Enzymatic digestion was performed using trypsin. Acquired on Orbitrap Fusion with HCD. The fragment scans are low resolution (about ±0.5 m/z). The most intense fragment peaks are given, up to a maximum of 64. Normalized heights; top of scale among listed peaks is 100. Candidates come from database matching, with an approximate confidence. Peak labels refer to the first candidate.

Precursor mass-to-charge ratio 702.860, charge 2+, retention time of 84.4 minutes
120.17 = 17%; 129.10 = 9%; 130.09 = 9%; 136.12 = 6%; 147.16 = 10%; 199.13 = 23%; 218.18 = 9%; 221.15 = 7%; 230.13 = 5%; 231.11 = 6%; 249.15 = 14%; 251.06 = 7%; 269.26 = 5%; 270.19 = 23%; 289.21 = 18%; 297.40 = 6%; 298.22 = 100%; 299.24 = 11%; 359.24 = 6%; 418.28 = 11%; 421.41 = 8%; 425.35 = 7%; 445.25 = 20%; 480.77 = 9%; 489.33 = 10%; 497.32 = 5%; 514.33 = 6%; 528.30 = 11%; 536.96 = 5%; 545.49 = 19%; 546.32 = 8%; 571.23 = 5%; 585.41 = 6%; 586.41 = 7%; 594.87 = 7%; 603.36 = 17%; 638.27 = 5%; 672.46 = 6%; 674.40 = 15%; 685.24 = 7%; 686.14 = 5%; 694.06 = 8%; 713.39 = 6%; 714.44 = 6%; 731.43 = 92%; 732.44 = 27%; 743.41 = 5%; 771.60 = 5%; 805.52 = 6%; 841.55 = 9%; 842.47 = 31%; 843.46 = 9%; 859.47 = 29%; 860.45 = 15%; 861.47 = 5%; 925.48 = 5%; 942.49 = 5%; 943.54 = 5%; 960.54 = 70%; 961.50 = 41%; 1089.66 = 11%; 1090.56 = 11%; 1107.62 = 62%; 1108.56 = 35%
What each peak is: 147.16 (y1 +K), 218.18 (y2 +A), 289.21 (y3 +A), 418.28 (y4 +E), 489.33 (y5 +A), 603.36 (y6 +N), 731.43 (y8 +GA), 859.47 (y9 +Q), 960.54 (y10 +T), 480.77 (y10²⁺), 1107.62 (y11 +F), 199.13 (b2 +[Formyl]-VA), 298.22 (b3 +V), 445.25 (b4 +F), 546.32 (b5 +T), 129.10 (y1-H2O), 585.41 (y6-H2O), 586.41 (y6-NH3), 841.55 (y9-H2O), 842.47 (y9-NH3), 421.41 (y9-H2O²⁺), 942.49 (y10-H2O), 943.54 (y10-NH3), 1089.66 (y11-H2O), 545.49 (y11-H2O²⁺), 528.30 (b5-H2O), 270.19 (a3), 674.40 (b6 or y7), 694.06 (p-H2O²⁺), 120.17 (imm. F), 732.44 (y8 iso1), 843.46 (y9-NH3 iso1), 860.45 (y9 iso1), 961.50 (y10 iso1), 1108.56 (y11 iso1)
Likeliest peptide: [Formyl]-VAVFTQGANAEAAK - 0.90
Elemental formula: C61H97N17O21
Share of listed intensity explained: 81%
Stretches of unproven order: V1-A2, G7-A8